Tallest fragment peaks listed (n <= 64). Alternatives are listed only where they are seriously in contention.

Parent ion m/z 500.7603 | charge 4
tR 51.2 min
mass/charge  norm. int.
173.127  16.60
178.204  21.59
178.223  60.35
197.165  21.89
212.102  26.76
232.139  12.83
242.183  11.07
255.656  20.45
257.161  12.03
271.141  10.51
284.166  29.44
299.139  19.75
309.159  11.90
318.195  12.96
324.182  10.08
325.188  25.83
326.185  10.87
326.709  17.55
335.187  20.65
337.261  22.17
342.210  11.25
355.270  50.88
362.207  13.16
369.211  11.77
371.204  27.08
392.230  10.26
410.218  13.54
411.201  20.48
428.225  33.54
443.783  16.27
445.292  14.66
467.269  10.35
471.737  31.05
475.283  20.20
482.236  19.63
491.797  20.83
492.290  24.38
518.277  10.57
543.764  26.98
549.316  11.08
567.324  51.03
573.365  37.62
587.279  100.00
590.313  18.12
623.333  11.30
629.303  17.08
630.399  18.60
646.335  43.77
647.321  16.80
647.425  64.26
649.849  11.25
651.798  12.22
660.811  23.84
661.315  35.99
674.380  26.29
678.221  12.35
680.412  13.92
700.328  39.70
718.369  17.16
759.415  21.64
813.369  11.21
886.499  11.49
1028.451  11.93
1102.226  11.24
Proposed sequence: PNIK[GG]IFSGSSHQDLSQK
Estimated confidence: confident, 99%
Modified residues: a diglycine remnant of ubiquitin on K4 | Molecular formula: C86H138N26O29 | Mass error: -0.1 ppm | Intensity explained: 35% | Cleavages seen: 12 of 16 | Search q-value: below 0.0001 | Residues the ladder does not order: P1-N2, G8-S9, S15-K17
Fragment annotation: 212.102 b2+, 257.161 y2-H2O+, 284.166 b4++, 325.188 b3+, 362.207 y3+, 428.225 y7++, 471.737 y8++, 475.283 y4+, 543.764 y10++, 549.316 b4-H2O+, 567.324 b4+, 587.279 y11++, 590.313 y5+, 651.798 y12-H2O++, 660.811 y12++, 661.315 y12++ isotope, 680.412 b5+, 718.369 y6+

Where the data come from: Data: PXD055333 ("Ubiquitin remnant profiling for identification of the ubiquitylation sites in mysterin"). The material is from Homo sapiens. Experimental condition: strain: HEK293T; material: cells; genotype: mysterin ATPase mutant (K2426A/K2775A) overexpression; extract: K-ε-GG ubiquitin remnant peptide enrichment. Proteins were proteolysed with trypsin. Run on Orbitrap Fusion Lumos, fragmented with HCD.